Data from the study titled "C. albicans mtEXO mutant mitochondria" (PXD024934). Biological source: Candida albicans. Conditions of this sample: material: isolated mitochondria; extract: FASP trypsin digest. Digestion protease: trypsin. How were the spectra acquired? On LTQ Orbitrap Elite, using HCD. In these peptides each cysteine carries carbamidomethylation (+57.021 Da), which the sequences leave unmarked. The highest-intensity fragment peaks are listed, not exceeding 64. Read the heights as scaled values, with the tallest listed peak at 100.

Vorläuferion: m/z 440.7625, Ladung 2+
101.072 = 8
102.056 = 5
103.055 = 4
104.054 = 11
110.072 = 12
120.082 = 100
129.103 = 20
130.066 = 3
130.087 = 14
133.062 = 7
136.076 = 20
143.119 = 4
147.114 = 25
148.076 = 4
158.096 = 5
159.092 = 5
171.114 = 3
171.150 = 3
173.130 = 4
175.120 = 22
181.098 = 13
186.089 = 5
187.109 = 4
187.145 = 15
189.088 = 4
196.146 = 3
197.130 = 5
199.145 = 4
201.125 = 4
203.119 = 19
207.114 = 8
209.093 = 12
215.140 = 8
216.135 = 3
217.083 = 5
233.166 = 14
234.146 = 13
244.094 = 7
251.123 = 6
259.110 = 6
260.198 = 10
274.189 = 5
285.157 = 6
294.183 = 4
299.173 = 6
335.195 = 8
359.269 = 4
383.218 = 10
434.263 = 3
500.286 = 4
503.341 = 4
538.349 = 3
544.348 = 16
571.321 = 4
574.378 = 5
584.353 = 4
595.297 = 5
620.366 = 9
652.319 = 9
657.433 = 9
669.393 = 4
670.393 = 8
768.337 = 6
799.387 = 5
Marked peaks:
mz,ion
147.114,y1
234.146,y2
335.195,y3
434.263,y4
620.366,y6
129.103,y1-H2O
130.087,y1-NH3
216.135,y2-H2O
233.166,a2
120.082,imm. F
Proposed peptide: FLSVVTSK [very high, 99%]
Mods: none
Error: +4.4 ppm
Intensity explained: 36%
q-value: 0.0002
Neutral mass: 879.510 Da
Likely also present: FMDQFGPDHAR (3+), giving y1 175.120, y3 383.218, y5 595.297, y6 652.319, y7 799.387